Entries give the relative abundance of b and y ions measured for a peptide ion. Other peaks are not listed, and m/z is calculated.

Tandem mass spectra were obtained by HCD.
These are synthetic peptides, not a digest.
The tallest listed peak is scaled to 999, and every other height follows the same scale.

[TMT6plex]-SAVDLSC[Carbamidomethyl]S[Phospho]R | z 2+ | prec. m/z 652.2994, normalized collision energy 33
175.119	220	y1
317.202	110	b1
388.239	130	b2
487.308	90	b3
602.335	999	b4
702.264	60	y5
715.419	180	b5
802.451	250	b6

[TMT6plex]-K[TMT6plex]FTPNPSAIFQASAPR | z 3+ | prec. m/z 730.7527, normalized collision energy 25
175.119	60	y1
272.172	100	y2
294.218	40	b1++
343.209	40	y3
367.752	80	b2++
388.706	40	y7++
418.276	929	b3++
430.241	90	y4
501.278	130	y5
523.824	999	b5++
572.350	110	b6++
572.809	290	y11++
615.866	420	b7++
629.337	240	y6
651.385	729	b8++
678.357	210	y13++
707.927	719	b9++
728.881	40	y14++
734.497	30	b2
776.405	519	y7
781.461	230	b10++
835.544	260	b3
845.490	180	b11++
881.009	120	b12++
889.489	250	y8
924.525	100	b13++
960.043	50	b14++
960.526	280	y9
1008.570	50	b15++
1046.640	230	b5
1047.558	150	y10
1144.611	500	y11
1258.654	60	y12
1301.762	40	b8
1355.707	330	y13

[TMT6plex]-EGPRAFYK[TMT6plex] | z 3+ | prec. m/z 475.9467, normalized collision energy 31
270.173	40	y2++
335.198	280	b4++
343.707	60	y3++
359.213	210	b1
370.716	50	b5++
376.276	999	y1
416.234	170	b2
444.250	569	b6++
457.276	270	y5++
505.803	50	y6++
525.782	50	b7++
534.314	480	y7++
539.339	500	y2
686.407	220	y3
757.445	260	y4

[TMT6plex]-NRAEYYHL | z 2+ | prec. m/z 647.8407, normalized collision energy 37
269.161	999	y2
344.213	50	b1
350.701	370	b4++
432.224	290	y3
513.764	609	b6++
571.351	50	b3
582.293	549	b7++
595.287	40	y4
700.394	310	b4
863.457	330	b5
1026.521	589	b6
1163.579	30	b7

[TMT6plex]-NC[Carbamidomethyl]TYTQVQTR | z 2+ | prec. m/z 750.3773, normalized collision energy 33
175.119	539	y1
276.167	180	y2
344.213	500	b1
404.225	150	y3
503.294	190	y4
504.244	300	b2
605.291	340	b3
732.400	380	y6
768.355	619	b4
869.402	410	b5
895.463	290	y7
996.511	370	y8
997.461	999	b6
1096.529	719	b7
1156.542	509	y9
1224.588	320	b8
1325.636	210	b9

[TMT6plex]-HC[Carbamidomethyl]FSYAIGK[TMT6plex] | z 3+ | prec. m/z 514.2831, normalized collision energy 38
264.134	150	b2++
273.694	20	y3++
337.668	110	b3++
367.229	200	b1
376.276	140	y1
381.184	290	b4++
433.297	999	y2
462.715	30	b5++
498.234	10	b6++
527.260	170	b2
546.381	390	y3
617.418	200	y4
674.328	70	b3
761.360	170	b4
780.482	30	y5
867.514	20	y6
924.424	60	b5
995.461	50	b6

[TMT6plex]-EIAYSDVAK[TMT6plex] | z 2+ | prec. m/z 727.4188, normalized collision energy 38
359.213	999	b1
376.276	450	y1
447.313	430	y2
472.297	559	b2
543.334	609	b3
546.381	599	y3
661.408	170	y4
706.397	280	b4
748.440	370	y5
793.429	110	b5
908.456	599	b6
911.504	290	y6
982.541	320	y7
1007.525	180	b7
1078.562	130	b8
1095.625	220	y8